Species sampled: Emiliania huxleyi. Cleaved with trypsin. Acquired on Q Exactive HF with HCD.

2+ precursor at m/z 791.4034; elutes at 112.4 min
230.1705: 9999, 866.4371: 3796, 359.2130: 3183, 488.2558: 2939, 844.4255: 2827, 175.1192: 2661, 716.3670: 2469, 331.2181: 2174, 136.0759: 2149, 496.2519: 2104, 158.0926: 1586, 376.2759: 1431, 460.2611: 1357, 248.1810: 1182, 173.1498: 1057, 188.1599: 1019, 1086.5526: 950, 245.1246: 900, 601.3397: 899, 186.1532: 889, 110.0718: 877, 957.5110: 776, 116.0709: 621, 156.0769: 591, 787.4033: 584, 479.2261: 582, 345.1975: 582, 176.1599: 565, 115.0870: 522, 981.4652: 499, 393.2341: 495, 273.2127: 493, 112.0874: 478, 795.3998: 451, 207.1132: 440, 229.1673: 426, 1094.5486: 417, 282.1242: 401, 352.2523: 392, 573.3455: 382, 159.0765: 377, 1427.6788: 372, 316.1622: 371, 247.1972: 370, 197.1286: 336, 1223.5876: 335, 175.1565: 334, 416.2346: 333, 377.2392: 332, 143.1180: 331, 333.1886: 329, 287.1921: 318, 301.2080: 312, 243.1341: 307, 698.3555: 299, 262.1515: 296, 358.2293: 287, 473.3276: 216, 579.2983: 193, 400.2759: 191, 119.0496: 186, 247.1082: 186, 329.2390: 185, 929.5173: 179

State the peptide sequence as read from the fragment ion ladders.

With a charge of 2+, the precursor at m/z 791.4034 amounts to 1580.792 Da as a neutral molecule.

With water plus a proton (19.018) as the starting point, the y ladder from the C-terminus reads:
y1 175.1192: +156.1014 = R
y2 262.1515: +87.0323 = S
y3 333.1886: +71.0371 = A
y4 496.2519: +163.0633 = Y
y(n) 795.3998: +299.1479 = perhaps L/I + W (order unknown)
y(n) 866.4371: +71.0373 = A
y(n) 981.4652: +115.0281 = D
y(n) 1094.5486: +113.0834 = L/I
y(n) 1223.5876: +129.0390 = E
Step from the last y ion to MH+: 358.21 = E with the terminal +229.16

From a start of one proton (1.007), the b ions read from the N-terminal end:
b1 359.2130: +358.2057 = E with the terminal +229.16
b2 488.2558: +129.0428 = E
b3 601.3397: +113.0839 = L/I
b4 716.3670: +115.0273 = D
b5 787.4033: +71.0363 = A
b6 844.4255: +57.0222 = G
b7 957.5110: +113.0855 = L/I
b8 1086.5526: +129.0416 = E

The sequence assigned to this spectrum is (+229.16)-EEIDAGIEYASR, and its computed mass is 1580.789 Da. The masses do not tell L from I, so that choice is not read from the ladders.

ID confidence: 0.99
Identified fragments:
* 230.17 = whole tag
* 866.44 = y_8
* 359.21 = b_1
* 488.26 = b_2
* 844.43 = b_6
* 175.12 = y_1
* 716.37 = b_4
* 331.22 = a_1
* 136.08 = immonium Y
* 496.25 = y_4
* 158.09 = y_1-NH3
* 460.26 = a_2
* 1086.55 = b_8
* 245.12 = y_2-NH3
* 601.34 = b_3
* 957.51 = b_7
* 787.40 = b_5
* 479.23 = y_4-NH3
* 981.47 = y_9
* 112.09 = immonium R-NH3
* 795.40 = y_7
* 1094.55 = y_10
* 573.35 = a_3
* 159.08 = int(AS)
* 316.16 = y_3-NH3
* 1223.59 = y_11
* 333.19 = y_3
* 243.13 = int(EI)
* 698.36 = b_4-H2O
* 262.15 = y_2
* 929.52 = a_7